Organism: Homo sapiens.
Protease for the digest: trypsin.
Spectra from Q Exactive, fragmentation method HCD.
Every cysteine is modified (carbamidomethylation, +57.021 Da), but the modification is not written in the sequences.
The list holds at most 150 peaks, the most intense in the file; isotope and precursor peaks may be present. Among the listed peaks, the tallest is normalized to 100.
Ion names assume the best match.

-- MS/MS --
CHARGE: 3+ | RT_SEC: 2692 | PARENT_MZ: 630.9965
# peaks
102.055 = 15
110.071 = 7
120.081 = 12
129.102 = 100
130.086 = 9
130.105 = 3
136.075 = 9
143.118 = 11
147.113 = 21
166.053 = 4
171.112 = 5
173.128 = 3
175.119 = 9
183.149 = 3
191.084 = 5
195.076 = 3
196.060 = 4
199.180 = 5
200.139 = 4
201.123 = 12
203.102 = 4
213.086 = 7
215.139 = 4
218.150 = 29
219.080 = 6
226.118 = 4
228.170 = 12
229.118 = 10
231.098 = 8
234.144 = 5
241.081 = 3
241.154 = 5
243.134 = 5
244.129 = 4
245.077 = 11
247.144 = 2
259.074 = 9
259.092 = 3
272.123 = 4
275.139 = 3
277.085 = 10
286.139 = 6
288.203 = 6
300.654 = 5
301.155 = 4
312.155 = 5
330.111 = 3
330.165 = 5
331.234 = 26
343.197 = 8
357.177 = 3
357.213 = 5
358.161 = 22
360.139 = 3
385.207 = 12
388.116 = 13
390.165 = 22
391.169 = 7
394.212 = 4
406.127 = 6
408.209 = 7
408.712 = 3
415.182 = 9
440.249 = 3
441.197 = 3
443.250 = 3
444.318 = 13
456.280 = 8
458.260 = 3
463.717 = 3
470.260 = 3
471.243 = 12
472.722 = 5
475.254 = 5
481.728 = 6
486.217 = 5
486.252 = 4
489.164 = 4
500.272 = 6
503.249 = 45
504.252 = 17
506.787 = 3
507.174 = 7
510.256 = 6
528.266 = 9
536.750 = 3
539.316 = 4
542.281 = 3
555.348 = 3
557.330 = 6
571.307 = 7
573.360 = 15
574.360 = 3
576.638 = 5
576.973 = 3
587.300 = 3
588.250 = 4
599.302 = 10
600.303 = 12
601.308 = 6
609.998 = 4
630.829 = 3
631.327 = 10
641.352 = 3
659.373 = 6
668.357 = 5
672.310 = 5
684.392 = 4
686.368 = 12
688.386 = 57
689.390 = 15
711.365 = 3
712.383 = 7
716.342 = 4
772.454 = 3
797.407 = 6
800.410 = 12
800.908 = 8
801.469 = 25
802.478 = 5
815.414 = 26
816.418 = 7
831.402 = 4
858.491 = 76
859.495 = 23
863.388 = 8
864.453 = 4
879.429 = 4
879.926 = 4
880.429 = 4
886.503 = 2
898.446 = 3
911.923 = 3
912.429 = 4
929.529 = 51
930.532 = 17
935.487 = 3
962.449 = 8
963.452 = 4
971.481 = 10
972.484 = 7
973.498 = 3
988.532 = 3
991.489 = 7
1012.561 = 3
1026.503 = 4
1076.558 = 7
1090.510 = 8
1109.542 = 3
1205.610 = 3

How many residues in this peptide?
17 amino acid residues.

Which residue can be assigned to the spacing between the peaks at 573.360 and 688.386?
The gap is 115.026, which matches aspartate (D), residue mass 115.027.

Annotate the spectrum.
imm. E: 102.055
y1-H2O: 129.102
y1-NH3: 130.086
y1-H2O isotope: 130.105
internal GL-CO: 143.118
y1: 147.113
internal GL: 171.112
internal M[+15.9949]A-CO: 191.084
y2-H2O: 200.139
y2-NH3: 201.123
internal TE-CO: 203.102
internal TE-H2O: 213.086
internal LT: 215.139
y2: 218.150
internal M[+15.9949]A: 219.080
b2: 228.170
internal N[+0.9840]L: 229.118
internal TE: 231.098
internal EE-H2O: 241.081
internal EI: 243.134
internal KN[+0.9840]: 244.129
internal DE: 245.077
internal EM[+15.9949]-H2O: 259.074
internal EE: 259.092
internal EM[+15.9949]: 277.085
internal GLD: 286.139
internal N[+0.9840]LT-H2O: 312.155
internal N[+0.9840]LT: 330.165
y3: 331.234
b3: 343.197
internal AGLD: 357.177
internal KN[+0.9840]L: 357.213
internal LDE: 358.161
internal TEE: 360.139
internal EEM[+15.9949]-H2O: 388.116
internal EEM[+15.9949]: 406.127
b7++: 408.209
b7++ isotope: 408.712
internal GLDE: 415.182
y4: 444.318
b4: 456.280
internal KN[+0.9840]LT: 458.260
internal LDEI: 471.243
b8-H2O++: 472.722
b8++: 481.728
internal TEEM[+15.9949]: 507.174
b10-H2O++: 536.750
b5-H2O: 539.316
y5-H2O: 555.348
b5: 557.330
y5: 573.360
y5 isotope: 574.360
b6-H2O: 668.357
b6: 686.368
y6: 688.386
y6 isotope: 689.390
b7-H2O: 797.407
y7: 801.469
y7 isotope: 802.478
b7: 815.414
b7 isotope: 816.418
y8: 858.491
y8 isotope: 859.495
b8-CH4SO: 898.446
y9: 929.529
y9 isotope: 930.532
b8: 962.449
b8 isotope: 963.452
y10-CH4SO: 1012.561
b10-CH4SO: 1026.503
y10: 1076.558
b10: 1090.510
y11: 1205.610

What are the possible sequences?
VKN[+0.9840]LTEEM[+15.9949]AGLDEIIAK
Confidence: 0.99

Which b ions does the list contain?
b2, b3, b4, b5, b6, b7, b8 and b10.

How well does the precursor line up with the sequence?
Since the calculated m/z is 630.9958, the error works out to +1.1 ppm.

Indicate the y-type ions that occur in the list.
y1, y2, y3, y4, y5, y6, y7, y8, y9, y10 and y11.

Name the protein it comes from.
Myosin-6 (MYH6, P13533), residues 977 to 993; the same sequence is also encoded elsewhere (other genes: 1).